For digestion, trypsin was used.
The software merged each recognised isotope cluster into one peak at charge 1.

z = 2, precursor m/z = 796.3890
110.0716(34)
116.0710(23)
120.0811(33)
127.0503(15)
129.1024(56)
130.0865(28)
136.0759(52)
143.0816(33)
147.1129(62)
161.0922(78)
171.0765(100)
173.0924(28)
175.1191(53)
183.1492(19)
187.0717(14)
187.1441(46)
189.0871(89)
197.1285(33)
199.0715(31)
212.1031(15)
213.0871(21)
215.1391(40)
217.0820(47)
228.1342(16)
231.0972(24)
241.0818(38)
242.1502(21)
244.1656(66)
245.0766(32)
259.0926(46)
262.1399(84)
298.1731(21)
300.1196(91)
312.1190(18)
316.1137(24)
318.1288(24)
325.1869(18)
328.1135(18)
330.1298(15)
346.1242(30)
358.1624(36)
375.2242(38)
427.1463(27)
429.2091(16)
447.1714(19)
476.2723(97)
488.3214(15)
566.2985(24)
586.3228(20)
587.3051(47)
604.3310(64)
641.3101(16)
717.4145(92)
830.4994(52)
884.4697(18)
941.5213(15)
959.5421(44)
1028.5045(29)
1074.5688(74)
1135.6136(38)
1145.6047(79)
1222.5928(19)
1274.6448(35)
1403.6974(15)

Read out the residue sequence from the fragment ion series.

Charge 2+ and m/z 796.3890 put the neutral mass of the precursor at 1590.763 Da.

With water plus a proton (19.018) as the starting point, the y ladder from the C-terminus reads:
y1 147.1129: +128.0951 = K
y2 262.1399: +115.0270 = D
y3 375.2242: +113.0843 = L/I
y4 476.2723: +101.0481 = T
y5 604.3310: +128.0587 = Q
y6 717.4145: +113.0835 = L/I
y7 830.4994: +113.0849 = L/I
y8 959.5421: +129.0427 = E
y9 1074.5688: +115.0267 = D
y10 1145.6047: +71.0359 = A
y11 1274.6448: +129.0401 = E
y12 1403.6974: +129.0526 = E
Delta mass, final y ion to intact peptide (MH+): 188.07 = a gap that fits G + M, or S + T (order open)

b ions read from the N-terminal end; the starting point is a proton (1.007):
b2 189.0871: +188.0798 = a gap that fits G + M, or S + T (order open)
b3 318.1288: +129.0417 = E
b4 447.1714: +129.0426 = E

What the steps support is (188.0798 Da)EEADELLQTLDK; they leave the rest open. Mass does not tell L from I, so L stands for either.

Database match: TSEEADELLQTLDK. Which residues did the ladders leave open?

- TS: calculated 188.080, observed 188.0798
Calculated mass 1590.762 Da; observed 1590.763 Da.

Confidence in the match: firm
Assigned peaks:
129.1024	y1-18
130.0865	y1-17
147.1129	y1
161.0922	a2
171.0765	b2-18
187.0717	internal-AD
187.1441	internal-TL-28
189.0871	b2
197.1285	internal-TL-18
199.0715	internal-SE-18
215.1391	internal-TL
217.0820	internal-SE
231.0972	internal-EE-28
241.0818	internal-EE-18
242.1502	internal-LQ
245.0766	internal-DE
259.0926	internal-EE
262.1399	y2
300.1196	b3-18
312.1190	internal-EEA-18
316.1137	internal-EAD
318.1288	b3
328.1135	internal-SEE-18
330.1298	internal-EEA
346.1242	internal-SEE
358.1624	internal-DEL
375.2242	y3
447.1714	b4
476.2723	y4
586.3228	y5-18
587.3051	y5-17
604.3310	y5
717.4145	y6
830.4994	y7
959.5421	y8
1074.5688	y9
1145.6047	y10
1274.6448	y11
1403.6974	y12